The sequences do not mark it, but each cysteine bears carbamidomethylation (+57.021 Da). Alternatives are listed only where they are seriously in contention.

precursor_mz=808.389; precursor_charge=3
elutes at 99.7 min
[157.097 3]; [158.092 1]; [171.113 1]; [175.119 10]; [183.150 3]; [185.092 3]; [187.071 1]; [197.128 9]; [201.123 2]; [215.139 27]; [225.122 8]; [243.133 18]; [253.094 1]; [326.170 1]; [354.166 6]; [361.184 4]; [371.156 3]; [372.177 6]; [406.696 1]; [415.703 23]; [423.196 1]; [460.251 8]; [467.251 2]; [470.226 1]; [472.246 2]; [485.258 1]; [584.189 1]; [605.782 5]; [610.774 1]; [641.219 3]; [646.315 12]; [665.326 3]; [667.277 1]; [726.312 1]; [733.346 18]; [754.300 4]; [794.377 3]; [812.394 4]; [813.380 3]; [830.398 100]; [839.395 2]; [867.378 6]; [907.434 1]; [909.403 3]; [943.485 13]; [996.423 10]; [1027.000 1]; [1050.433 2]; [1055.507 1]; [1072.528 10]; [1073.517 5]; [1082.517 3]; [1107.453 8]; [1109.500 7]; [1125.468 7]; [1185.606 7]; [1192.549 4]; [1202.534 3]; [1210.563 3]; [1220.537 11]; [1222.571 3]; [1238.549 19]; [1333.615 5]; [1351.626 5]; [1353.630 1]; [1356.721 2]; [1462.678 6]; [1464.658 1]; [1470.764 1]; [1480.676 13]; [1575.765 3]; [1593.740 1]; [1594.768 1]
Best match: ELELSDEHDGIIELPSGEVGER
Assignment confidence: 99%
Alternative assignments: none
Bond coverage: 13 of 21; From protein: Phenylalanine--tRNA ligase beta subunit (pheT, Q5LMS3); Position in protein: 124-145; Neutral mass: 2422.145 Da
Peaks accounted for: int. VG at 157.097 | y1-NH3 at 158.092 | int. GI at 171.113 | y1 at 175.119 | int. PS at 185.092 | int. GE at 187.071 | int. LS at 201.123 | a2 at 215.139 | b2-H2O at 225.122 | b2 at 243.133 | int. HD at 253.094 | b3-H2O at 354.166 | y3 at 361.184 | int. PSGE at 371.156 | b3 at 372.177 | y8-H2O++ at 406.696 | y8++ at 415.703 | int. HDGI at 423.196 | y4 at 460.251 | b4-H2O at 467.251 | int. PSGEV at 470.226 | y9++ at 472.246 | b4 at 485.258 | b11-H2O++ at 610.774 | y6 at 646.315 | y7 at 733.346 | y8-H2O at 812.394 | y8-NH3 at 813.380 | y8 at 830.398 | y9 at 943.485 | b9-H2O at 1050.433 | y10-NH3 at 1055.507 | y10 at 1072.528 | b10-H2O at 1107.453 | b10 at 1125.468 | y11 at 1185.606 | a11 at 1210.563 | b11-H2O at 1220.537 | b11 at 1238.549 | b12-H2O at 1333.615 | b12 at 1351.626 | b13-H2O at 1462.678 | b13 at 1480.676 | b14-H2O at 1575.765

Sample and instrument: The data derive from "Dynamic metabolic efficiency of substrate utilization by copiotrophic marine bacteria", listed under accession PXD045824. Species in the dataset: Alteromonas macleodii and Ruegeria pomeroyi DSS-3. Sample conditions: strain: DSS-3; material: cells; medium: acetate. Digestion was done with trypsin. Instrument | Orbitrap Fusion.